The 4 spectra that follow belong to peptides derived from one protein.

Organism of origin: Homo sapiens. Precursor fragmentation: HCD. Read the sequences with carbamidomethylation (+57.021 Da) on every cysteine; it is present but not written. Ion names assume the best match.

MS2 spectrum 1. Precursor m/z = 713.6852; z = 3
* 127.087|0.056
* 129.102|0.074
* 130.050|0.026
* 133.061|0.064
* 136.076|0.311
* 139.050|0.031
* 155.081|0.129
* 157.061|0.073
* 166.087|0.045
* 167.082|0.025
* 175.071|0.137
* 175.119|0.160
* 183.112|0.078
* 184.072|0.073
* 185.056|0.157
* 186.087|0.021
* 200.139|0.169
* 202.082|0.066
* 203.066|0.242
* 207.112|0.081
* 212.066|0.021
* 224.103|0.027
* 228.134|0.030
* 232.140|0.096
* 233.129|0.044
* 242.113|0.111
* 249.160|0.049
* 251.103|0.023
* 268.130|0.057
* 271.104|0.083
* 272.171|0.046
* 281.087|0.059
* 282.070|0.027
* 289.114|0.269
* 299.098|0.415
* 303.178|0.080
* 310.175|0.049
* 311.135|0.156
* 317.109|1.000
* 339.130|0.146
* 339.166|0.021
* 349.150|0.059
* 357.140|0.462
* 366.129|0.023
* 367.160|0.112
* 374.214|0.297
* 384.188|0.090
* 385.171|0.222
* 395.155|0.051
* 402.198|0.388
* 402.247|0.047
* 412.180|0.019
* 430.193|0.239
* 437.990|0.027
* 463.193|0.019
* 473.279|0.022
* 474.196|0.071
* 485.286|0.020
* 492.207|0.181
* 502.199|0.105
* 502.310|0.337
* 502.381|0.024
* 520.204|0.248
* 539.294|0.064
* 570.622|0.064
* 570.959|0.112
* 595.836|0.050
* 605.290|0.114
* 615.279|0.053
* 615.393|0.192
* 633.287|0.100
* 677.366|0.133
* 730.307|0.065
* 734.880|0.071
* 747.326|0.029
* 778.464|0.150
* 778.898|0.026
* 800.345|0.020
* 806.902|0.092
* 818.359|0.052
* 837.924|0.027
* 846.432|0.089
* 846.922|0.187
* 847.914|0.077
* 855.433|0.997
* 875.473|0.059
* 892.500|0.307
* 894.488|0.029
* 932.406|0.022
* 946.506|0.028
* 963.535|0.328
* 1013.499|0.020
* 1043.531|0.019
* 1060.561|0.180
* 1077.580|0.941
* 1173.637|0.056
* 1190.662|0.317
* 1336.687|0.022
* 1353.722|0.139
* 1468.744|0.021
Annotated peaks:
502.310  y4
615.393  y5 +I
778.464  y6 +Y
892.500  y7 +N
963.535  y8 +A
1077.580  y9 +N
539.294  y9^2
1190.662  y10 +I
595.836  y10^2
1353.722  y11 +Y
677.366  y11^2
1468.744  y12 +D
734.880  y12^2
806.902  y14^2 +GS
855.433  y15^2 +P
203.066  b2 +DS
317.109  b3 +N
430.193  b4 +I
875.473  y7-NH3
946.506  y8-NH3
1060.561  y9-NH3
1173.637  y10-NH3
1336.687  y11-NH3
846.432  y15-H2O^2
846.922  y15-NH3^2
185.056  b2-H2O
299.098  b3-H2O
412.180  b4-H2O
175.071  a2
289.114  a3
402.198  a4
127.087  int(PG-CO)
155.081  int(PG)
184.072  int(SN-H2O)
186.087  int(NA)
200.139  int(NI-CO)
202.082  int(SN)
224.103  int(PGS-H2O)
228.134  int(NI)
242.113  int(PGS)
349.150  int(ANY)
357.140  int(PGSD)
366.129  int(SDY)
463.193  int(NANY)
520.204  int(PGSDY)
136.076  imm. Y
Best candidate: DSNIPGSDYINANYIKNQL
Assignment confidence: 0.99

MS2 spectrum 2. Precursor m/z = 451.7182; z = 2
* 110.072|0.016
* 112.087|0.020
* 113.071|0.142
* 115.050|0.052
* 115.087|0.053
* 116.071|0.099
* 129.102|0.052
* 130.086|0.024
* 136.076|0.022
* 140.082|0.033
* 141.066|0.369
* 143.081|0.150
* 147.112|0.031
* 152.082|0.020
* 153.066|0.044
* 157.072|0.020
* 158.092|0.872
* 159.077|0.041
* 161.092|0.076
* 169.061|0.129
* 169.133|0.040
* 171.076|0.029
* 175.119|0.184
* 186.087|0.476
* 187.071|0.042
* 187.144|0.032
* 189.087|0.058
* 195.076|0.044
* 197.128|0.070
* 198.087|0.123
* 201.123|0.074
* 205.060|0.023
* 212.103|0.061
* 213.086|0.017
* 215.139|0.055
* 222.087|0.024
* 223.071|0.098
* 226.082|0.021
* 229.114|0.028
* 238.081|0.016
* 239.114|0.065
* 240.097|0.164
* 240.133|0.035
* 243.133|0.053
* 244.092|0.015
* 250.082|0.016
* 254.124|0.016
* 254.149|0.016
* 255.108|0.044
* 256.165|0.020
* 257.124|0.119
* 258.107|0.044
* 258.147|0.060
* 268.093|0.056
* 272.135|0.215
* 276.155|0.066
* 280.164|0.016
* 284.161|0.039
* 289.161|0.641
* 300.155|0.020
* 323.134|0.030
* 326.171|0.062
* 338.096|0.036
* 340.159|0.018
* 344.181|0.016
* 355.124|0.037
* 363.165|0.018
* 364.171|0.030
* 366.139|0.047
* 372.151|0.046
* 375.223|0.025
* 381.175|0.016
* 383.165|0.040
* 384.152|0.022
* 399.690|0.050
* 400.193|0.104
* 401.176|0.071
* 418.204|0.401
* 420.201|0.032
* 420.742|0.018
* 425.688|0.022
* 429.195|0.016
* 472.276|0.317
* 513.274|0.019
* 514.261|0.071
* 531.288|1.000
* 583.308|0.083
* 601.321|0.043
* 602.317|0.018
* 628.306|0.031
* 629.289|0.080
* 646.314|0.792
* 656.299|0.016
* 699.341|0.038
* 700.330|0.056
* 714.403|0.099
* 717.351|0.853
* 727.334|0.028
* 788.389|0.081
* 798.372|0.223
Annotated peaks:
175.119  y1 +R
289.161  y2 +N
418.204  y3 +E
531.288  y4 +I
646.314  y5 +D
717.351  y6 +A
788.389  y7 +A
186.087  b2 +NA
257.124  b3 +A
372.151  b4 +D
272.135  y2-NH3
400.193  y3-H2O
401.176  y3-NH3
513.274  y4-H2O
514.261  y4-NH3
628.306  y5-H2O
629.289  y5-NH3
699.341  y6-H2O
700.330  y6-NH3
169.061  b2-NH3
239.114  b3-H2O
240.097  b3-NH3
355.124  b4-NH3
158.092  a2
115.087  int(AA-CO)
143.081  int(AA)
159.077  int(AD-CO)
187.071  int(AD)
215.139  int(IE-CO)
226.082  int(EN-H2O)
243.133  int(IE)
244.092  int(EN)
258.107  int(AAD)
300.155  int(ADI)
429.195  int(ADIE)
112.087  imm. R-NH3
Best candidate: NAADIENR
Assignment confidence: 0.99

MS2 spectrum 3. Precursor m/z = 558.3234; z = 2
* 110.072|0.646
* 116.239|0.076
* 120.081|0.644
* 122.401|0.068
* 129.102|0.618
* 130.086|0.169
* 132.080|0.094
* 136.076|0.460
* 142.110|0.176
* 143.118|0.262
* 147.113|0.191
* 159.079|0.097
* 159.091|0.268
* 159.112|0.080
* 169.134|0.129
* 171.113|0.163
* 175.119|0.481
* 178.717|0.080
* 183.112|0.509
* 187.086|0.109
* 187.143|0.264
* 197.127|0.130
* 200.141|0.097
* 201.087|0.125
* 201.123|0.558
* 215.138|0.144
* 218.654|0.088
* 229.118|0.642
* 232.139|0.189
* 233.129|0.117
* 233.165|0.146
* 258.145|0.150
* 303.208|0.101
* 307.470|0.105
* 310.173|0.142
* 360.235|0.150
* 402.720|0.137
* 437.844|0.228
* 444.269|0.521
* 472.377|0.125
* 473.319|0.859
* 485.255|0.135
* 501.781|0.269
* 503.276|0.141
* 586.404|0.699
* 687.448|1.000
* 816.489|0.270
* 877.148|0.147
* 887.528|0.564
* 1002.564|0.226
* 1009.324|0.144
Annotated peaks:
175.119  y1 +R
232.139  y2 +G
360.235  y3 +K
473.319  y4 +L
586.404  y5 +L
687.448  y6 +T
816.489  y7 +E
887.528  y8 +A
444.269  y8^2
1002.564  y9 +D
501.781  y9^2
229.118  b2 +LD
201.123  a2
187.143  int(TL-CO)
197.127  int(TL-H2O)
201.087  int(AE)
215.138  int(TL)
Best candidate: LDAETLLKGR
Assignment confidence: 0.99

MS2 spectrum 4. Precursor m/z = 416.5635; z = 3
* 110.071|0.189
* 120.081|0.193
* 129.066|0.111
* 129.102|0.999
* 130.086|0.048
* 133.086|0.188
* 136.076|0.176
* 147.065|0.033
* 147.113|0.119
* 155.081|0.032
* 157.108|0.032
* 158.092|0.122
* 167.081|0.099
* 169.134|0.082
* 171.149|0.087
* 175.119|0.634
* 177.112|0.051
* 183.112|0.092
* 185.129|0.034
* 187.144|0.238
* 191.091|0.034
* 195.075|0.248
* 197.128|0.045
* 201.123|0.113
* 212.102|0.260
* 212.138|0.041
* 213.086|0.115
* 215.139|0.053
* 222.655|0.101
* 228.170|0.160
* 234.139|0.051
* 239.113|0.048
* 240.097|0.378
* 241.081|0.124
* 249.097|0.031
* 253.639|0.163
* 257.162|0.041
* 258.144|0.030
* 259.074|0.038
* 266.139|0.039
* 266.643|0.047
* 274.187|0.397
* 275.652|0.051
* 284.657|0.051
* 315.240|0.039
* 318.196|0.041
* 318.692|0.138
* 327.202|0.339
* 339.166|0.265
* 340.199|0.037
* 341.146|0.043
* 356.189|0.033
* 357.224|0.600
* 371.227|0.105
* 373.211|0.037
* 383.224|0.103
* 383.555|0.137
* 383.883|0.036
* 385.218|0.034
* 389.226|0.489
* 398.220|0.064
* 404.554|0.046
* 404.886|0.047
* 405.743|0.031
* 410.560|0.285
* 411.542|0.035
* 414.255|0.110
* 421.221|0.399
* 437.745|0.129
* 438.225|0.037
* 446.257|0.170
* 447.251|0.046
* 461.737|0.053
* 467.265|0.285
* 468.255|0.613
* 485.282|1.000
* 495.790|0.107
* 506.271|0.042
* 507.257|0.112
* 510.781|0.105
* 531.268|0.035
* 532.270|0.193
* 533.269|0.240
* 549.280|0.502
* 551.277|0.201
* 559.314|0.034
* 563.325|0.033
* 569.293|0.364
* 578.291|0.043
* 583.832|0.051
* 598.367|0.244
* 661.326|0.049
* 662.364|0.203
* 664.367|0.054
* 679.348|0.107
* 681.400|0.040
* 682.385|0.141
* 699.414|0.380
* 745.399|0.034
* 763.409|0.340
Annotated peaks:
175.119  y1 +R
274.187  y2 +V
421.221  y3 +M(+15.99)
549.280  y4 +Q
662.364  y5 +I
763.409  y6 +T
446.257  y7^2 +K
157.108  y1-H2O
158.092  y1-NH3
257.162  y2-NH3
357.224  y3-CH4SO
485.282  y4-CH4SO
531.268  y4-H2O
598.367  y5-CH4SO
699.414  y6-CH4SO
745.399  y6-H2O
414.255  y7-CH4SO^2
437.745  y7-NH3^2
339.166  b3-H2O
467.265  b4-H2O
569.293  b5-NH3
284.657  b5-H2O^2
201.123  a2
410.560  precursor-H2O^3
Best candidate: DIQKTIQM(+15.99)VR
Assignment confidence: 0.99

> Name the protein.
Tyrosine-protein phosphatase non-receptor type 6 (PTPN6, P29350).

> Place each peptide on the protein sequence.
LDAETLLKGR (12-21), NAADIENR (219-226), DSNIPGSDYINANYIKNQL (293-311), DIQKTIQMVR (483-492).

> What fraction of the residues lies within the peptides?
8% of the sequence (47 out of 595 residues).